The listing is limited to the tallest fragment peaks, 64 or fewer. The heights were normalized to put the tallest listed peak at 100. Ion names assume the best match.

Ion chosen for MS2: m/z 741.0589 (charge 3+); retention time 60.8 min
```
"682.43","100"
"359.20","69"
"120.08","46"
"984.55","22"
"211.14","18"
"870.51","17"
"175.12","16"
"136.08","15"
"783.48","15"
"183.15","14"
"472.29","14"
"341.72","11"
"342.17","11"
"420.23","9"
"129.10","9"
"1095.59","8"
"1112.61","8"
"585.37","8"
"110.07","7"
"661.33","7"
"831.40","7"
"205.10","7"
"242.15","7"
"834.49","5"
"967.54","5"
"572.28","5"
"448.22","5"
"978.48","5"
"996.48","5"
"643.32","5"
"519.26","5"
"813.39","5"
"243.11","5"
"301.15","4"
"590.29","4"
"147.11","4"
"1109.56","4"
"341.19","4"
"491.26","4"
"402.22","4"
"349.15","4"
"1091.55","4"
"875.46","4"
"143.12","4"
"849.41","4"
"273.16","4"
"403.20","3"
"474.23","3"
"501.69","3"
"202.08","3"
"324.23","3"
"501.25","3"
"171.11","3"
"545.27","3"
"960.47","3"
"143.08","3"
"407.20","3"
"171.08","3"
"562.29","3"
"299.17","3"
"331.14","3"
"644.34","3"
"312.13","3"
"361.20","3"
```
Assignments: y1 at 175.12, y3 at 359.20, y4 at 472.29, y5 at 585.37, y6 at 682.43, y6++ at 341.72, y7 at 783.48, y8 at 870.51, y9 at 984.55, y10 at 1112.61, b2 at 205.10, b4 at 349.15, b5 at 448.22, b6 at 519.26, b7 at 590.29, b8 at 661.33, b10 at 849.41, b11 at 996.48, b12 at 1109.56, y3-NH3 at 342.17, y10-NH3 at 1095.59, b4-H2O at 331.14, b6-H2O at 501.25, b7-H2O at 572.28, b8-H2O at 643.32, b10-H2O at 831.40, b11-H2O at 978.48, b12-H2O at 1091.55, a5 at 420.23, a6 at 491.26, int. AA at 143.08, int. VA-CO at 143.12, int. VA at 171.11, int. PL-CO at 183.15, int. NS at 202.08, int. PL at 211.14, int. LQ at 242.15, int. QN at 243.11, int. GVAA at 299.17, int. GSGV at 301.15, int. PLI at 324.23, int. ASTF at 407.20, imm(F) at 120.08
Best candidate: FGSGVAAASTFLQNSTPLIPSR
Probability: 0.99
Alternative assignments: -
Modified residues: none; Elemental formula: C99H157N27O31; Calculated monoisotopic mass: 2220.1539 Da; Error: +0.4 ppm; Backbone bonds with an ion: 17 of 21; Residues whose order the peaks leave open: F1-G2, S3-G4, S9-T10, P20-S21

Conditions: Proteins were subjected to digestion with trypsin. The fragmentation method was HCD.